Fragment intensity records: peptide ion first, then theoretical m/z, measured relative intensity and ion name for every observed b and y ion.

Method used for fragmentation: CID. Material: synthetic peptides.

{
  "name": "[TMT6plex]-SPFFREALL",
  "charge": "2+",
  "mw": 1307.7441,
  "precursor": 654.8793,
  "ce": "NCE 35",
  "data": [[245.186, 3, "y2"], [316.223, 2, "y3"], [317.202, 34, "b1"], [414.255, 1, "b2"], [432.750, 18, "b5(2+)"], [496.782, 5, "y8(2+)"], [497.271, 32, "b6(2+)"], [532.790, 51, "b7(2+)"], [561.323, 20, "b3"], [589.332, 67, "b8(2+)"], [601.367, 5, "y5"], [708.392, 17, "b4"], [748.435, 10, "y6"], [864.493, 2, "b5"], [895.504, 4, "y7"], [992.556, 100, "y8"], [993.536, 42, "b6"], [1064.573, 5, "b7"], [1177.657, 1, "b8"]]
}

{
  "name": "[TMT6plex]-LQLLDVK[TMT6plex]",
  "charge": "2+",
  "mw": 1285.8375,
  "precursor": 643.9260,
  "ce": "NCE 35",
  "data": [[343.254, 31, "b1"], [376.276, 85, "y1"], [471.313, 30, "b2"], [472.803, 4, "y6(2+)"], [475.344, 100, "y2"], [584.397, 22, "b3"], [590.371, 28, "y3"], [697.481, 17, "b4"], [703.455, 20, "y4"], [812.508, 91, "b5"], [816.539, 29, "y5"], [911.576, 49, "b6"], [944.598, 19, "y6"]]
}

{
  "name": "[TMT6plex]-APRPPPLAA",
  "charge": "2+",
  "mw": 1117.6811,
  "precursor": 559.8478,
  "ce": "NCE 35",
  "data": [[161.092, 1, "y2"], [274.176, 2, "y3"], [301.207, 50, "b1"], [326.211, 1, "b4(2+)"], [371.229, 5, "y4"], [374.737, 5, "b5(2+)"], [398.260, 3, "b2"], [409.748, 3, "y8(2+)"], [423.263, 17, "b6(2+)"], [468.282, 29, "y5"], [479.805, 62, "b7(2+)"], [515.324, 100, "b8(2+)"], [554.361, 6, "b3"], [565.334, 33, "y6"], [651.414, 2, "b4"], [721.436, 2, "y7"], [748.467, 1, "b5"], [818.488, 84, "y8"], [958.604, 10, "b7"]]
}